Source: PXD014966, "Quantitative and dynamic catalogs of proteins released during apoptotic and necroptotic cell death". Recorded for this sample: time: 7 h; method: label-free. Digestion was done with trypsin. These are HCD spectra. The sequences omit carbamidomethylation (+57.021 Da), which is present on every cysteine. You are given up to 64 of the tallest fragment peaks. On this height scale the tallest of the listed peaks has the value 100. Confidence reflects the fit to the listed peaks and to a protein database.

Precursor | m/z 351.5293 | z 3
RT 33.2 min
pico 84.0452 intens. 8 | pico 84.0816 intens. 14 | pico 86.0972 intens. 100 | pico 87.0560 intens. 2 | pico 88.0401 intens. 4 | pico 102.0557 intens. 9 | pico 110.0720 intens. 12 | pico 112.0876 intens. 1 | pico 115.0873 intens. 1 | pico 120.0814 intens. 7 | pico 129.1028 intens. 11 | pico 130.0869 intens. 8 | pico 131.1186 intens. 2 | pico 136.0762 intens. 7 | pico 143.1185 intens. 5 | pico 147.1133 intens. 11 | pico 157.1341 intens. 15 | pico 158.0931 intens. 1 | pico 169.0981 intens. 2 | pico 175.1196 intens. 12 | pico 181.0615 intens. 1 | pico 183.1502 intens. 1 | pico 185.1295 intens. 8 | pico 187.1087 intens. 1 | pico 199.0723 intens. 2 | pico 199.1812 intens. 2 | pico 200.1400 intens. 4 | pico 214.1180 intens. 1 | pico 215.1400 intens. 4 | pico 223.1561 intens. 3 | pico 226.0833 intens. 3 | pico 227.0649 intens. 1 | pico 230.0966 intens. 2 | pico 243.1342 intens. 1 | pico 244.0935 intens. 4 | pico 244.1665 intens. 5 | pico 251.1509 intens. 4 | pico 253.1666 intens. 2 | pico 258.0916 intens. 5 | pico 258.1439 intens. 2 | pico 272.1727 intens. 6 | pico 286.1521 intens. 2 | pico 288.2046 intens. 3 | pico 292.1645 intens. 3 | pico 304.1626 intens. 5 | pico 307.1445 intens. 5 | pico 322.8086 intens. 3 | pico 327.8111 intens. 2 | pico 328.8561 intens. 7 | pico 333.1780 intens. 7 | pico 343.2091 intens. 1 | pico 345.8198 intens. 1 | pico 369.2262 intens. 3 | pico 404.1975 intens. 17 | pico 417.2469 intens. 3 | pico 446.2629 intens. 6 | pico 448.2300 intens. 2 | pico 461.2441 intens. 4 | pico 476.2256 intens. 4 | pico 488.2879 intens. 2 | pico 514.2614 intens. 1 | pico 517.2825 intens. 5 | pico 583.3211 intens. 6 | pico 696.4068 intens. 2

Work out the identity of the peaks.
y1 (147.1133) | y3 (333.1780) | y4 (446.2629) | y5 (583.3211) | y5++ (292.1645) | y6 (696.4068) | b2 (243.1342) | b5++ (304.1626) | y1-H2O (129.1028) | y1-NH3 (130.0869) | y2-H2O (258.1439) | y8-H2O++ (461.2441) | a2 (215.1400) | internal-IH-CO (223.1561) | internal-EN-H2O (226.0833) | internal-EN (244.0935) | internal-IH (251.1509) | imm(E-H2O) (84.0452) | imm(K-NH3) (84.0816) | imm(L/I) (86.0972) | imm(N) (87.0560) | imm(E) (102.0557) | imm(H) (110.0720)

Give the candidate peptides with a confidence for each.
IENIHIGEK 99%

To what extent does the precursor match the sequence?
Error in ppm: -0.1 (calculated m/z 351.5293).